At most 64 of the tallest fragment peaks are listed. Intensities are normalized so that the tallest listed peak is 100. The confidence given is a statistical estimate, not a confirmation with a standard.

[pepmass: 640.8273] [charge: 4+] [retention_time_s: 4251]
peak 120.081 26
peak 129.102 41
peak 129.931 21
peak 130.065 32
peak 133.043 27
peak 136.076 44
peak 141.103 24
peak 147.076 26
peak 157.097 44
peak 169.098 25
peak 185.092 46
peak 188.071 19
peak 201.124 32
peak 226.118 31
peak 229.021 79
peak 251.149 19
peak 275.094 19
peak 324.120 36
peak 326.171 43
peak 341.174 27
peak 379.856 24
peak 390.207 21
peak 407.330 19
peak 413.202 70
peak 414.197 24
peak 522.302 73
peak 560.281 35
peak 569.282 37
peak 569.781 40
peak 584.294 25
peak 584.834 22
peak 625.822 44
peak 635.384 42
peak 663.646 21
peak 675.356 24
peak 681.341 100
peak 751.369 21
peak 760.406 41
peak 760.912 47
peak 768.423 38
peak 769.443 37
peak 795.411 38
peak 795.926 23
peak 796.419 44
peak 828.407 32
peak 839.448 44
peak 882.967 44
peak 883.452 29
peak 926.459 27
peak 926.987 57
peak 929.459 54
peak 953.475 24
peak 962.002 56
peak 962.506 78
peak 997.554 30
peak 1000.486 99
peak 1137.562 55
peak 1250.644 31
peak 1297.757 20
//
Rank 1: SPLDPQASSSAGLVLHATFPGHSQR (prob. 99%)
Calculated mass: 2559.2830 Da
Mass error: -1.1 ppm
Explained intensity: 58%
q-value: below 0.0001
Species: Homo sapiens
Precursor neutral mass: 2559.280 Da
Order not fixed by the main ion series: S1-P2, L3-D4, P5-Q6, G12-L13, G21-H22, S23-R25
Explained peaks:
| m/z | ion |
|---|---|
| 120.081 | imm(F) |
| 157.097 | a2 |
| 185.092 | b2 |
| 226.118 | int(PQ) |
| 251.149 | int(LH) |
| 326.171 | int(PLD) |
| 341.174 | y6(2+) |
| 379.856 | y10(3+) |
| 390.207 | y3 |
| 413.202 | b4 |
| 560.281 | y10-H2O(2+) |
| 569.282 | y10(2+) |
| 569.781 | y10(2+) 13C |
| 584.294 | y5 |
| 625.822 | y11(2+) |
| 675.356 | y12(2+) |
| 681.341 | y6 |
| 760.406 | y14(2+) |
| 760.912 | y14(2+) 13C |
| 795.926 | y15(2+) |
| 828.407 | y7 |
| 839.448 | y16(2+) |
| 882.967 | y17(2+) |
| 926.459 | y18(2+) |
| 929.459 | y8 |
| 953.475 | y19-NH3(2+) |
| 962.002 | y19(2+) |
| 962.506 | y19(2+) 13C |
| 1000.486 | y9 |
| 1137.562 | y10 |
| 1250.644 | y11 |

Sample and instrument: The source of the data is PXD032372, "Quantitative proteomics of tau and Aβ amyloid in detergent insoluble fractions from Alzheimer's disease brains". The sample is from Homo sapiens. Conditions of this sample: material: frontal cortex; clinical group: Alzheimer's disease. For digestion, trypsin was used. These are HCD spectra acquired on Orbitrap Eclipse.